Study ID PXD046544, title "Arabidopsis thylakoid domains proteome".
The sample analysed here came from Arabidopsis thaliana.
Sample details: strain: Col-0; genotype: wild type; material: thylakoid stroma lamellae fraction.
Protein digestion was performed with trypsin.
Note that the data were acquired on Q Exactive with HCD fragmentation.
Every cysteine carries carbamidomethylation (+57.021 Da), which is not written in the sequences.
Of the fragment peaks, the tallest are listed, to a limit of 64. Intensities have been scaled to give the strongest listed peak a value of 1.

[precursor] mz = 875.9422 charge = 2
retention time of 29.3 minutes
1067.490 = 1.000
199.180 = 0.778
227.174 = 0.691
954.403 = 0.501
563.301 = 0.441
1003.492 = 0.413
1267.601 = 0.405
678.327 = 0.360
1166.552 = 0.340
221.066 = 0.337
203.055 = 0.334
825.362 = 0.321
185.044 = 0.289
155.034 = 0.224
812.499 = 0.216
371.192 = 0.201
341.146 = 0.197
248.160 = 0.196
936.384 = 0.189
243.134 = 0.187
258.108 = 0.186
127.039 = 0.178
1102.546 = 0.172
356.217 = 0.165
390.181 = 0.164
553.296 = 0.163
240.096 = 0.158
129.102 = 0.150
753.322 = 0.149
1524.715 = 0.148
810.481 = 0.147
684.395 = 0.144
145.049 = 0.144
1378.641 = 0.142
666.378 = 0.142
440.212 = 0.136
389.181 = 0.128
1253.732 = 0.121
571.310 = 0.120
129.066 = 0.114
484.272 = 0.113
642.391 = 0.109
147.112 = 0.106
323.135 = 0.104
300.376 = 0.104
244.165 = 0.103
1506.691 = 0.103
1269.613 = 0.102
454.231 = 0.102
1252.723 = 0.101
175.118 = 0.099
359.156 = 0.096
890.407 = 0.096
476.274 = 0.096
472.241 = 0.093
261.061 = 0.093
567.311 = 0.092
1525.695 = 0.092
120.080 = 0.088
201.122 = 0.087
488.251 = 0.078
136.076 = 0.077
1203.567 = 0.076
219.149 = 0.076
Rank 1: ILEQTVIEM[Oxidation]N[Deamidated]SDLTK (prob. 0.99)
Elemental formula: C74H127N17O29S
Precursor error: -0.4 ppm
Share of listed intensity explained: 65%
Cleavages seen: 12 of 14
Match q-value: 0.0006
Observed mass: 1749.870 Da
Fragment matches: y1-H2O = 129.102, y1 = 147.112, a2 = 199.180, internal TV = 201.122, b2 = 227.174, internal EQ-H2O = 240.096, internal LE = 243.134, y2 = 248.160, internal EQ = 258.108, internal EQT-H2O = 341.146, b3 = 356.217, internal EQT = 359.156, internal LEQ = 371.192, internal LEQT = 472.241, y4 = 476.274, b4 = 484.272, y5 = 563.301, b5-H2O = 567.311, b6-H2O = 666.378, y6 = 678.327, b6 = 684.395, y7 = 825.362, y8-CH4SO = 890.407, y8-H2O = 936.384, y8 = 954.403, y9-CH4SO = 1003.492, y9 = 1067.490, y10 = 1166.552, y11 = 1267.601, y12-NH3 = 1378.641, y13-H2O = 1506.691, y13 = 1524.715